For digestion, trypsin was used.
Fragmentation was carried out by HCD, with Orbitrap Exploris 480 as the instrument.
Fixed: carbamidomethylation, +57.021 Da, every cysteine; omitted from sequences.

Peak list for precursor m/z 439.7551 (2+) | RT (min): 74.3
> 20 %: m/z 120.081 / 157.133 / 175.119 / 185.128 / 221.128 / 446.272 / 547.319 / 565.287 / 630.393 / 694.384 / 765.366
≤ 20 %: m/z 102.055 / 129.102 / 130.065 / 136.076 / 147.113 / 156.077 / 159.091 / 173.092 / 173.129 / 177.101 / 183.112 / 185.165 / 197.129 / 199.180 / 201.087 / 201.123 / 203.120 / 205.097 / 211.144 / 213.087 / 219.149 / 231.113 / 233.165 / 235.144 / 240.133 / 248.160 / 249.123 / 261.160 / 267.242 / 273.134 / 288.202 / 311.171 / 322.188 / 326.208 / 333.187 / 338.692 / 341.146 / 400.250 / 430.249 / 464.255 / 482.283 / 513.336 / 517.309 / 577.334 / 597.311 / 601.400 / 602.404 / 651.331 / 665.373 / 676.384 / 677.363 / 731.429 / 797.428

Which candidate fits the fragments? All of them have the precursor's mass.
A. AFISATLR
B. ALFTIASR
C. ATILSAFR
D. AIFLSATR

(B)

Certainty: 90%
Peak assignments: 157.133 = a2 | 120.081 = immonium F | 694.384 = y6 | 185.128 = b2 | 547.319 = y5 | 221.128 = internal FT-CO | 446.272 = y4 | 175.119 = y1 | 249.123 = internal FT | 333.187 = y3 | 233.165 = internal LF-CO | 261.160 = internal LF | 677.363 = y6-NH3 | 231.113 = internal FT-H2O | 338.692 = y6-H2O^2+